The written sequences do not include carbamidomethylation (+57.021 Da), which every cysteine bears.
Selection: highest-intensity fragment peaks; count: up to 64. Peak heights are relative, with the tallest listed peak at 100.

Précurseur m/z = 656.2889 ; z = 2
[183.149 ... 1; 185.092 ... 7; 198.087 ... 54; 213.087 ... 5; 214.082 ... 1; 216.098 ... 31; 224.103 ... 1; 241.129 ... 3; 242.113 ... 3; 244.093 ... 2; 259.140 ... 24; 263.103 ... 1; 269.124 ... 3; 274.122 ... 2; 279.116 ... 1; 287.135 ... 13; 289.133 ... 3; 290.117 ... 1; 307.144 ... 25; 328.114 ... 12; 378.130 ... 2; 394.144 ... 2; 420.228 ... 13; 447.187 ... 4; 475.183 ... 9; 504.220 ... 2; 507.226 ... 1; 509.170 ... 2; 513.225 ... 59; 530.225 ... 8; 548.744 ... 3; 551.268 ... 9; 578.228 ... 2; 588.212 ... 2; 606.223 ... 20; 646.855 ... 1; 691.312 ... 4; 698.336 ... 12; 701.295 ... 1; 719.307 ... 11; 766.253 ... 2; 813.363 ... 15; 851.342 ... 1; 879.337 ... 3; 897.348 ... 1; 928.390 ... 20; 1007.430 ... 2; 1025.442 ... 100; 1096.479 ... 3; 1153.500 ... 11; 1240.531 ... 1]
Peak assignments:
307.14 → y2 +CK
420.23 → y3 +I
551.27 → y4 +M
698.34 → y5 +F
813.36 → y6 +D
928.39 → y7 +D
1025.44 → y8 +P
513.23 → y8(2+)
1096.48 → y9 +A
548.74 → y9(2+)
1153.50 → y10 +G
1240.53 → y11 +S
216.10 → b3 +ASG
287.14 → b4 +A
289.13 → y2-H2O
290.12 → y2-NH3
1007.43 → y8-H2O
504.22 → y8-H2O(2+)
198.09 → b3-H2O
269.12 → b4-H2O
259.14 → a4
185.09 → internal PD-CO
213.09 → internal PD
263.10 → internal DF
274.12 → internal IC
279.12 → internal FM
328.11 → internal PDD
378.13 → internal DDF
394.14 → internal DFM
475.18 → internal PDDF
507.23 → internal DFMI
509.17 → internal DDFM
606.22 → internal PDDFM
719.31 → internal PDDFMI
Candidate: ASGAPDDFMICK
How sure: 99%
PTMs: only the fixed ones | Matched intensity: 92% | Species: Chaetomium thermophilum | Neutral mass: 1310.563 Da | Order taken from the database: C11-K12

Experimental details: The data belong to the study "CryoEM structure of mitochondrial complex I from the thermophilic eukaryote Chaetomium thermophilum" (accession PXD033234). This one is from Thermochaetoides thermophila. Recorded for this sample: material: purified mitochondrial complex I. Proteolysis was carried out with trypsin. The peptide ions were fragmented by HCD; the mass spectrometer was Orbitrap Fusion Lumos.